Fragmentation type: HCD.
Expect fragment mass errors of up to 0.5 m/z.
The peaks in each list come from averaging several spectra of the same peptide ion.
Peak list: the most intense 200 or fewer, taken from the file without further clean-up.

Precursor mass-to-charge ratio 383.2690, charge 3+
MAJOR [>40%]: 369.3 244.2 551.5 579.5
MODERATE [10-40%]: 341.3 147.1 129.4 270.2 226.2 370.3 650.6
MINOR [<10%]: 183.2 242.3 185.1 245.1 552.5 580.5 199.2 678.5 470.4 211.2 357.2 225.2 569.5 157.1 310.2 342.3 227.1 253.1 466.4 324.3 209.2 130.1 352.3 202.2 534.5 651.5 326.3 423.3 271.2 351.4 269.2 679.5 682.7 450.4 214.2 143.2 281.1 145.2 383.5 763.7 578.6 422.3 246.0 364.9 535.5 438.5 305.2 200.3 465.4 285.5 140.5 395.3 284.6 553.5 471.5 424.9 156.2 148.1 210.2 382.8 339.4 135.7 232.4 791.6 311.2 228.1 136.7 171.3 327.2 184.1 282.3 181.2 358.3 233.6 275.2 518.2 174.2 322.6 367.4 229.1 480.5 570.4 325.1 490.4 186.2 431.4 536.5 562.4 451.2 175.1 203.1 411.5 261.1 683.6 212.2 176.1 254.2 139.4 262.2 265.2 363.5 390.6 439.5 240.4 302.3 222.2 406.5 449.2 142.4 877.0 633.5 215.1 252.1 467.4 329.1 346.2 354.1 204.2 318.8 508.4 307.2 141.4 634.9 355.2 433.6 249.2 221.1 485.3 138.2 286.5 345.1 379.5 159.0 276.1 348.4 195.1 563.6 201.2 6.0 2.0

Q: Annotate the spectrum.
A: 147.1 -> y1+ +K, 244.2 -> y2+ +P, 357.2 -> y3+ +I, 470.4 -> y4+ +L, 569.5 -> y5+ +V, 270.2 -> b2+ +RL, 369.3 -> b3+ +V, 185.1 -> b3++, 466.4 -> b4+ +P, 579.5 -> b5+ +L, 678.5 -> b6+ +V, 130.1 -> y1-NH3+, 226.2 -> y2-H2O+, 253.1 -> b2-NH3+, 352.3 -> b3-NH3+, 242.3 -> a2+, 341.3 -> a3+, 358.3 -> y3+ isotope, 370.3 -> b3+ isotope, 467.4 -> b4+ isotope, 471.5 -> y4+ isotope, 570.4 -> y5+ isotope, 580.5 -> b5+ isotope, 679.5 -> b6+ isotope

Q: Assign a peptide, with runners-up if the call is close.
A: RLVPLVLIPK
Reliability: 99%

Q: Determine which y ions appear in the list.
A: y1, y2, y3, y4 and y5.

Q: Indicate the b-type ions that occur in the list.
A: b2, b3, b4, b5 and b6.